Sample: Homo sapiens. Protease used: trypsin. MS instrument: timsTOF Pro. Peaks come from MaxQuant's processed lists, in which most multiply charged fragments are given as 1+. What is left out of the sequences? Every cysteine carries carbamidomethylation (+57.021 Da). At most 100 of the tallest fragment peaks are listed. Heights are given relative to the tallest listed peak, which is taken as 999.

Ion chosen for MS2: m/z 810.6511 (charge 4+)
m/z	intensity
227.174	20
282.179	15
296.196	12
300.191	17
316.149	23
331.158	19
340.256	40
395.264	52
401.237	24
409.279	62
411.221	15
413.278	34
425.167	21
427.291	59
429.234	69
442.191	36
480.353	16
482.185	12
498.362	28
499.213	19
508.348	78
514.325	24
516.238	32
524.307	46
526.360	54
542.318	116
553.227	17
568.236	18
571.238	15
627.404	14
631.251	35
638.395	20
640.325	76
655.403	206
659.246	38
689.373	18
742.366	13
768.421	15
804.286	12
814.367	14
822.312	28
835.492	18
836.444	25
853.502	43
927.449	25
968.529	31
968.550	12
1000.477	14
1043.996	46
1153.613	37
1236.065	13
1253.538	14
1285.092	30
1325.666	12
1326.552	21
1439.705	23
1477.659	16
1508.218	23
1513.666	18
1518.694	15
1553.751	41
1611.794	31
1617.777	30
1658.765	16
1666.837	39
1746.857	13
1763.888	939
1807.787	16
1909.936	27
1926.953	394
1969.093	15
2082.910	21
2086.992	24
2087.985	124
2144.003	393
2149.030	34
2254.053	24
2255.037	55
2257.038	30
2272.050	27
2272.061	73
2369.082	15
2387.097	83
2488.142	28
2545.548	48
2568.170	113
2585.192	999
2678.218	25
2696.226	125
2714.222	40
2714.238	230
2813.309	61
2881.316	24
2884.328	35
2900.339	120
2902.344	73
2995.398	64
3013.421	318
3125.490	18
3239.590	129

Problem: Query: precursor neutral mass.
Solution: The m/z less the proton mass (1.00728), all multiplied by 4, is 3238.575 Da.

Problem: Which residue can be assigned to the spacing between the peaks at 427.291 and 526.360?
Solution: Taking the difference yields 99.069, in agreement with valine (V), residue mass 99.068.

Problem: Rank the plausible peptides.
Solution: ILLSVEPTDQGCYPLNNHLFCKPCHVK
Reliability: 99%

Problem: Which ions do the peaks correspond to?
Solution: 227.174: b2; 300.191: internal LSV; 316.149: internal SVE; 340.256: b3; 409.279: b4-H2O; 413.278: internal LLSV; 427.291: b4; 429.234: internal LSVE; 442.191: internal PTDQ; 499.213: internal PTDQG; 508.348: b5-H2O; 526.360: b5; 640.325: y5; 655.403: b6; 659.246: internal PTDQGC; 689.373: internal PLNNHL; 768.421: y6; 835.492: b8-H2O; 853.502: b8; 968.529: b9; 1043.996: y16²⁺; 1153.613: b11; 1236.065: y20-NH3²⁺; 1325.666: y10; 1439.705: y11; 1553.751: y12; 1666.837: y13; 1746.857: y14-NH3; 1763.888: y14; 1909.936: y15-NH3; 1926.953: y15; 2086.992: y16; 2144.003: y17; 2255.037: y18-NH3; 2272.061: y18; 2369.082: y19-H2O; 2387.097: y19; 2488.142: y20; 2568.170: y21-NH3; 2585.192: y21; 2696.226: y22-H2O; 2714.222: y22; 2813.309: y23; 2900.339: y24; 2995.398: y25-H2O; 3013.421: y25; 3239.590: precursor

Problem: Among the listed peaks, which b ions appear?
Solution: b2, b3, b4, b5, b6, b8, b9 and b11.

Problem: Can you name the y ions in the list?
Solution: y5, y6, y10, y11, y12, y13, y14, y15, y16, y17, y18, y19, y20, y21, y22, y23, y24 and y25.

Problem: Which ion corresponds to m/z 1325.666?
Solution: m/z 1325.666 corresponds to y10, i.e. the last 10 residues (HLFCKPCHVK), charge 1+.